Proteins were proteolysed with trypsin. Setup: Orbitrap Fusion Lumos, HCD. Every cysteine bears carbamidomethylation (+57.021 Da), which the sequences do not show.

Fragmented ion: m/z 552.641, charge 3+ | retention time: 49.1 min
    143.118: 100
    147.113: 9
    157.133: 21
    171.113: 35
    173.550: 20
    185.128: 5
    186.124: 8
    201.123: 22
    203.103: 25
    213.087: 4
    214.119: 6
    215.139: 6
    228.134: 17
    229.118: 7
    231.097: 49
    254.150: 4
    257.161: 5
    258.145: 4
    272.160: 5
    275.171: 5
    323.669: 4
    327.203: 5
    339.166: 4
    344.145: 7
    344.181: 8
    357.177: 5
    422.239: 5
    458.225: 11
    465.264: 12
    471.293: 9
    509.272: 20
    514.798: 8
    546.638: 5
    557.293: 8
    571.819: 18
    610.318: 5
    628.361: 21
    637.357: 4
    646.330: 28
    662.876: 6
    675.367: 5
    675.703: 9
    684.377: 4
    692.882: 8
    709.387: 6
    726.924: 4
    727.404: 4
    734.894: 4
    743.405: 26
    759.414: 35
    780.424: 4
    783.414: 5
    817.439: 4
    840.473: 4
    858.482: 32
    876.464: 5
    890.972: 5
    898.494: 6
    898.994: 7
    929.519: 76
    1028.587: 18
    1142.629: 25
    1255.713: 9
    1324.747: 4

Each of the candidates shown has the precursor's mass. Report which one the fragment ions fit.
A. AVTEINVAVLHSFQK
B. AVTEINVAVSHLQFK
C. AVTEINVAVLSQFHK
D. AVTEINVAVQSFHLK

Option A. Matches among the b and y ions: 21 for A, 17 for B, 18 for C and 16 for D.

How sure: firm
Interpreted peaks: a2 at 143.12, y1 at 147.11, b2 at 171.11, int(NV-CO) at 186.12, int(VT) at 201.12, int(TE-CO) at 203.10, int(TE-H2O) at 213.09, int(NV) at 214.12, int(IN) at 228.13, int(TE) at 231.10, b3-H2O at 254.15, y2-H2O at 257.16, y2-NH3 at 258.15, b3 at 272.16, y2 at 275.17, y5++ at 323.67, int(INV) at 327.20, int(EIN-H2O) at 339.17, int(TEI) at 344.18, int(EIN) at 357.18, y3 at 422.24, int(TEIN) at 458.23, y8++ at 465.26, y4 at 509.27, y9++ at 514.80, precursor-H2O+++ at 546.64, y10++ at 571.82, b6-H2O at 610.32, y11++ at 628.36, y5 at 646.33, y12++ at 692.88, b7-H2O at 709.39, b7 at 727.40, y13-NH3++ at 734.89, y13++ at 743.41, y6 at 759.41, b8-H2O at 780.42, y7-H2O at 840.47, y7 at 858.48, y8 at 929.52, y9 at 1028.59, y10 at 1142.63, y11 at 1255.71